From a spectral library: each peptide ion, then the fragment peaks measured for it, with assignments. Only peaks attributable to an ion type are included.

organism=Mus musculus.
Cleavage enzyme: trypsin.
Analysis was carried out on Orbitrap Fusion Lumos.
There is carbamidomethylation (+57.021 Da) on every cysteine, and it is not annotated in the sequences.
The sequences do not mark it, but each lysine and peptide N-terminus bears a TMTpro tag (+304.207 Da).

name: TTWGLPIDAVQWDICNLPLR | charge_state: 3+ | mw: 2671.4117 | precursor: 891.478
159.091; 7 = imm. W
175.118; 11 = y1
183.149; 18 = int. LP-CO
211.143; 11 = int. LP
228.134; 5 = int. VQ
271.176; 3 = y2-NH3
275.080; 5 = int. CN
305.214; 6 = whole tag
325.186; 4 = int. NLP
326.170; 53 = int. PID
368.228; 13 = y3-NH3
385.255; 27 = y3
388.164; 4 = int. ICN
397.207; 19 = int. PIDA
406.261; 14 = b1
498.338; 8 = y4
507.309; 10 = b2
612.381; 8 = y5
665.394; 5 = a3
693.387; 12 = b3
732.397; 4 = b4-H2O
750.409; 75 = b4
772.412; 17 = y6
835.498; 29 = a5
863.493; 100 = b5
885.495; 35 = y7
960.546; 7 = b6
1000.522; 34 = y8
1073.629; 4 = b7
1186.601; 38 = y9
1188.655; 8 = b8
1259.692; 6 = b9
1296.647; 3 = y10-H2O
1297.636; 11 = y10-NH3
1314.659; 31 = y10
1358.759; 4 = b10
1413.727; 7 = y11
1484.752; 3 = y12
1599.789; 6 = y13
Est. probability: 99%

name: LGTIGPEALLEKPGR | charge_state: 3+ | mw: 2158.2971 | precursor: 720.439
158.092; 11 = y1-NH3
175.119; 32 = y1
284.124; 11 = int. GPE
305.214; 87 = whole tag
329.193; 33 = y3
381.250; 12 = y4++
390.303; 40 = a1
418.298; 100 = b1
475.319; 15 = b2
548.372; 48 = a3
576.366; 36 = b3
594.374; 11 = y8++
689.451; 26 = b4
707.420; 9 = y10++
746.471; 32 = b5
761.493; 20 = y4
871.507; 16 = y14++
890.535; 17 = y5
972.565; 9 = b7
1003.615; 22 = y6
1043.602; 10 = b8
1116.701; 18 = y7
1413.831; 35 = y10
1470.853; 91 = y11
1583.935; 12 = y12
1742.003; 12 = y14
Est. probability: 99%